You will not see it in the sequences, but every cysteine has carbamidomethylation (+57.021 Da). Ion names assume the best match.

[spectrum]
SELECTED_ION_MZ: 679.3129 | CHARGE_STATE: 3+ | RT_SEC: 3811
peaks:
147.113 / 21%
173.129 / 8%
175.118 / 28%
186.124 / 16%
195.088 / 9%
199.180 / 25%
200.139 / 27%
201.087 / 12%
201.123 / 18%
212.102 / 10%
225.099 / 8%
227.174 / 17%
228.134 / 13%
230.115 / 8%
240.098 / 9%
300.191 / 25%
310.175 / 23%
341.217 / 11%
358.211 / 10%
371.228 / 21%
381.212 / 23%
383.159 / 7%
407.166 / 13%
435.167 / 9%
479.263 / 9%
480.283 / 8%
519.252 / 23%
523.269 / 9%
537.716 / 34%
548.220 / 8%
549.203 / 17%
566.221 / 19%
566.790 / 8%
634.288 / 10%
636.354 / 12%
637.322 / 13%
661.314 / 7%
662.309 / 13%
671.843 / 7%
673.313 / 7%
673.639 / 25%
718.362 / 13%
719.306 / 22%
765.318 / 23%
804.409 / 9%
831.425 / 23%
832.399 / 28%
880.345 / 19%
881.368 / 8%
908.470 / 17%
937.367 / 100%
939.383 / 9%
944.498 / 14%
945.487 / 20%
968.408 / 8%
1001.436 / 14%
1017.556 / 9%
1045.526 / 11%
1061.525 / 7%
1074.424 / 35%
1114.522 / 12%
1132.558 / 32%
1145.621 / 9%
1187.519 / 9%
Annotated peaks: y1 175.118, y4 519.252, y6 765.318, y6++ 383.159, y7 880.345, y8 937.367, y9 1074.424, y9++ 537.716, y10 1187.519, b2-H2O 240.098, b5-H2O 548.220, b5-NH3 549.203, b7-NH3 719.306, b8-NH3 832.399, b9-H2O 944.498, a2 230.115, prec-H2O+++ 673.313, prec-NH3+++ 673.639, internal GH 195.088, internal LL-CO 199.180, internal NL-CO 200.139, internal LL 227.174, internal NL 228.134
Likeliest peptide: QEGHNLGLLHGDMDQSER (0.99)
Modifications: none
Chemical formula: C82H130N28O31S
Precursor mass error: -0.4 ppm
Explained intensity: 48%
Bond coverage: 7 of 17
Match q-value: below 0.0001
Protein's organism: Homo sapiens
Order not shown by the fragments: Q1-L8, M13-D14, Q15-E17

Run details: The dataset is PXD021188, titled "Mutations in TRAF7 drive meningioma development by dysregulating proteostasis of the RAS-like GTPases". This sample is of Homo sapiens origin. Digestion protease: trypsin. Tandem mass spectra were obtained on Q Exactive HF.